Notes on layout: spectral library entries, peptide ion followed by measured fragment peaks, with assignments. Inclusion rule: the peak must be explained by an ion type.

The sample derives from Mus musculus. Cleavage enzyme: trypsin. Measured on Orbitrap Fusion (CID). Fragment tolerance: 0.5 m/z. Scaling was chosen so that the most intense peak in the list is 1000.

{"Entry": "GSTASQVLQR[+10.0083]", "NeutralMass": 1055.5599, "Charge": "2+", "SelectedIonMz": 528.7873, "peak_list": [[313.18, 220, "y2"], [426.35, 149, "y3"], [447.86, 339, "y8-18^2"], [456.96, 204, "y8^2"], [508.32, 115, "y4-17"], [519.64, 1000, "precursor-18^2"], [631.33, 69, "b7"], [653.44, 68, "y5"], [726.44, 66, "b8-18"], [740.48, 194, "y6"], [741.53, 69, "y6 13C"], [744.43, 136, "b8"], [811.66, 89, "y7"], [854.51, 85, "b9-18"], [872.52, 141, "b9"]]}
Conf.: 99%